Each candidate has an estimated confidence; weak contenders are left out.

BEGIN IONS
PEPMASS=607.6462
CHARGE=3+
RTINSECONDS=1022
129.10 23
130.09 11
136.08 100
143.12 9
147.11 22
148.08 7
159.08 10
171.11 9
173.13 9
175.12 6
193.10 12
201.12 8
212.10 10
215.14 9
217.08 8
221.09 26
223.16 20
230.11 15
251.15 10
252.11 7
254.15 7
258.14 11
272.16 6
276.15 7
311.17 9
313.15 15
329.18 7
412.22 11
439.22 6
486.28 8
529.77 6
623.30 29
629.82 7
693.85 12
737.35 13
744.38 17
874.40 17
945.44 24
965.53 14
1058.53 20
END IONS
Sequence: YGITGATVIAHNPSYEK (99%)
Modified residues: none | Formula: C82H125N21O26 | Calculated mass: 1819.9105 Da | Intensity explained: 81% | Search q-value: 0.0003 | Precursor neutral mass: 1819.917 Da
Identified fragments:
y1-H2O: 129.10
y1-NH3: 130.09
Y immonium: 136.08
int. GI-CO: 143.12
y1: 147.11
int. TG: 159.08
int. GI: 171.11
int. TV-CO: 173.13
a2: 193.10
int. TV: 201.12
int. NP: 212.10
int. IT: 215.14
b2: 221.09
int. TGA: 230.11
int. HN: 252.11
int. GIT-H2O: 254.15
y2-H2O: 258.14
int. GIT: 272.16
y2: 276.15
int. GITG: 329.18
y3: 439.22
y9^2: 529.77
y5: 623.30
y11^2: 629.82
y13^2: 693.85
y6: 737.35
y14^2: 744.38
y7: 874.40
y8: 945.44
y9: 1058.53

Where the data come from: Proteolytic enzyme: trypsin. Precursors were fragmented using HCD; instrument: Q Exactive.